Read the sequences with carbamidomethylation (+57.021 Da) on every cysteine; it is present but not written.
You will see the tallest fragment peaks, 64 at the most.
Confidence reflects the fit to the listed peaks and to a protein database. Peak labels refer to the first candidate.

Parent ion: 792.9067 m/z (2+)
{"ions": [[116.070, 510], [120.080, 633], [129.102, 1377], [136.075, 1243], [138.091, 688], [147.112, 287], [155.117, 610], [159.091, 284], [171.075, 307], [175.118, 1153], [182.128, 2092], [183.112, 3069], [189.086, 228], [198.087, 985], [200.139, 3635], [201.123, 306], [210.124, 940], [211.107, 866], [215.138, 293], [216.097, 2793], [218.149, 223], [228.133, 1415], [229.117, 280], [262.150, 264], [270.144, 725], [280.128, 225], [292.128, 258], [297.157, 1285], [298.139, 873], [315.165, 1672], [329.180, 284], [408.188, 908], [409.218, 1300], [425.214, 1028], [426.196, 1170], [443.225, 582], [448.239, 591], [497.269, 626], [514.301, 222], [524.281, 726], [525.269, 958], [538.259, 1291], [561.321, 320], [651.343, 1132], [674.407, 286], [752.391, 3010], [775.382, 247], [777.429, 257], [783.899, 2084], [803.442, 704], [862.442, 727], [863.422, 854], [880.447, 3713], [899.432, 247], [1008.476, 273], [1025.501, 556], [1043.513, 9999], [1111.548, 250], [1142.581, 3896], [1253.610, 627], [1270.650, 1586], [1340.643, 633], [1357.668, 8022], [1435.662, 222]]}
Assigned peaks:
120.080,immonium F
136.075,immonium Y
175.118,y1
198.087,internal-SQ-H2O
200.139,a2
210.124,b2-H2O
211.107,b2-NH3
215.138,internal-TI
216.097,internal-SQ
228.133,b2
262.150,y2
292.128,internal-YQ
297.157,b3-H2O
298.139,b3-NH3
315.165,b3
409.218,y3
425.214,b4-H2O
426.196,b4-NH3
443.225,b4
524.281,b5-H2O
525.269,b5-NH3
538.259,y4
651.343,y5
752.391,y6
783.899,precursor-H2O++
862.442,y7-H2O
863.422,y7-NH3
880.447,y7
1025.501,y8-H2O
1043.513,y8
1142.581,y9
1253.610,y10-NH3
1340.643,y11-NH3
1357.668,y11
Peptide candidates:
1. QVSQVYQTIEFSR, 99%
Elemental formula: C70H109N19O23
Intensity explained: 77%

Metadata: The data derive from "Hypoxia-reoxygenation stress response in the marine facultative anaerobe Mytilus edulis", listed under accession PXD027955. Species of origin: Mytilus edulis. Experimental condition: material: digestive gland mitochondria; extract: phosphoprotein enrichment; treatment: normoxic control. Proteins were subjected to digestion with trypsin. Spectra were acquired on Q Exactive.